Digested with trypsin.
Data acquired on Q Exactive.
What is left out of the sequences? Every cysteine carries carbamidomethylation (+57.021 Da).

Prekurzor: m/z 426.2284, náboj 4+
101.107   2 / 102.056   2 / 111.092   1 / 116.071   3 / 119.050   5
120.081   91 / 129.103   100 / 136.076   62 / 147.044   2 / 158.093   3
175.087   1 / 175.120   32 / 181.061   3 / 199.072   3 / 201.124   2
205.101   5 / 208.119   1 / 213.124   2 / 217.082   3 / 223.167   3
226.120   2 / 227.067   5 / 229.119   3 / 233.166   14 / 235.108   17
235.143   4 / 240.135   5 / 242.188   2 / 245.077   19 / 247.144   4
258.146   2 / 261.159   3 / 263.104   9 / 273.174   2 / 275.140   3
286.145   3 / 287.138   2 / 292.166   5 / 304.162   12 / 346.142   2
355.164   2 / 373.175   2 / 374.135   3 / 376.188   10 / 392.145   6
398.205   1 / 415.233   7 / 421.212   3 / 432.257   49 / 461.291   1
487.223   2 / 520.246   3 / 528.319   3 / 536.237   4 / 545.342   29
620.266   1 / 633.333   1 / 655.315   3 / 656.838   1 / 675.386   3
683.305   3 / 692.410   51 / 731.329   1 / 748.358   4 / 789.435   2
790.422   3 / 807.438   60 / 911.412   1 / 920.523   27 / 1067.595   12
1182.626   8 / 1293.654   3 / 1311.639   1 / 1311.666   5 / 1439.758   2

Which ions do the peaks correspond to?
101.107  Imm-K
102.056  Imm-E
120.081  Imm-F
136.076  Imm-Y
158.093  y1-NH3
175.120  y1
201.124  int. LD-CO
208.119  y3-NH3 2+
217.082  int. ED-CO
227.067  int. ED-H2O
229.119  int. LD
233.166  int. FL-CO
235.108  int. DF-CO
235.143  a2
240.135  int. KE-H2O
242.188  int. IK
245.077  int. ED
258.146  int. KE
261.159  int. FL
263.104  int. DF
273.174  y4 2+
287.138  y2-NH3
292.166  int. YK
304.162  y2
355.164  int. KED-H2O
373.175  int. KED
374.135  int. EDF-H2O
376.188  int. DFL
392.145  int. EDF
415.233  y3-NH3
421.212  int. YKE
432.257  y3
520.246  int. KEDF
528.319  y4-NH3
536.237  int. YKED
545.342  y4
675.386  y5-NH3
692.410  y5
789.435  y6-H2O
807.438  y6
920.523  y7
1067.595  y8
1182.626  y9
1293.654  y10-H2O
1311.666  y10
1439.758  y11

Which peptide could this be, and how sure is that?
VYKEDFLDFIKER, near certain

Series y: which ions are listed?
y1, y2, y3, y4, y5, y6, y7, y8, y9, y10 and y11.

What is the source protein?
Response regulator receiver domain protein (TPHV1_10294, A0A0B7GVD0, Treponema phagedenis), residues 50 to 62 (not unique: other genes encoding it, 1).

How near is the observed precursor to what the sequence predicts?
From the calculated m/z, 426.2266, an error of +4.2 ppm follows.

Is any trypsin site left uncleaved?
The missed-cleavage count is 2, with no cut after K3 and K11.